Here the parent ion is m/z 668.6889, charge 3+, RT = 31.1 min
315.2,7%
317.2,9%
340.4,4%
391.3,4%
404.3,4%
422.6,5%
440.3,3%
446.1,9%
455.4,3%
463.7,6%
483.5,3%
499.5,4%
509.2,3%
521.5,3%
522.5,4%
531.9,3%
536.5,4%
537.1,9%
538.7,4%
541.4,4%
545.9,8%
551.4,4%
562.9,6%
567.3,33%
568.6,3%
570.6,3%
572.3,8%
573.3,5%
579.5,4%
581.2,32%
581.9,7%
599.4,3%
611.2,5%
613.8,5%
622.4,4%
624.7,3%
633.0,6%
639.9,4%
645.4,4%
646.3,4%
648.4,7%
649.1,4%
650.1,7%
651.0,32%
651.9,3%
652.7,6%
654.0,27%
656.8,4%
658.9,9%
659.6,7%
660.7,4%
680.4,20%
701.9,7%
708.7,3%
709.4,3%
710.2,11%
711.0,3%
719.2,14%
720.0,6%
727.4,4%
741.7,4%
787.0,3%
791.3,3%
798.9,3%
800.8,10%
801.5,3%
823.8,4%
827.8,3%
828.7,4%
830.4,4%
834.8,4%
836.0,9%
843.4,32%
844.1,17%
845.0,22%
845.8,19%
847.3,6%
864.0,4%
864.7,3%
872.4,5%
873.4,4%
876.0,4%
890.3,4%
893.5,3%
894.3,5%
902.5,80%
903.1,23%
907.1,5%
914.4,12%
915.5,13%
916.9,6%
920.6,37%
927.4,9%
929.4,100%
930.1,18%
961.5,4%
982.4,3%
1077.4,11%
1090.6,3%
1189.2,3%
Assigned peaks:
mz,ion
929.4,b(17)++
902.5,y(16)++
920.6,b(17)-H2O++
567.3,y(5)
581.2,b(11)++
843.4,y(7)
654.0,b(12)-H2O++
680.4,y(6)
719.2,b(13)++
914.4,y(8)
710.2,b(13)-H2O++
1077.4,y(9)
800.8,b(14)++
537.1,b(10)-H2O++ or b(10)-NH3++
927.4,b(9)
317.2,y(3)
545.9,b(10)++
572.3,b(11)-H2O++
315.2,b(3)
404.3,y(4)
1090.6,b(10)
Ranked matches:
#1 TVNPKTASQYAYLYSGIK - 0.98
Modifications: none
Chemical formula: C92H142N22O28
Precursor mass error: +4.2 ppm
Share of listed intensity explained: 51%
Cleavages seen: 10 of 17
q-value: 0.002
Measured neutral mass: 2003.045 Da
Order taken from the database: T1-V2, P4-Q9, G16-I17

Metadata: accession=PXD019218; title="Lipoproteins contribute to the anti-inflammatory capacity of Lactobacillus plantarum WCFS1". organism=Lactiplantibacillus plantarum WCFS1. Lactobacillus plantarum WCFS1 wild type and its lgt (prolipoprotein diacylglyceryl transferase) deletion mutant were compared by proteomics of culture supernatant proteins. The aim was to see how loss of lipoprotein acylation changes the secreted proteins, including release of lipoproteins. Conditions of this sample: strain: WCFS1; material: culture supernatant proteins; medium: chemically defined medium; extract: TCA precipitation, SDS-PAGE gel slices; genotype: lgt deletion mutant; fraction: gel slice 1. Proteins were digested with trypsin. The mass spectrometer used was LTQ Orbitrap, with CID as the fragmentation method. Fragment m/z values are accurate only to about 0.5.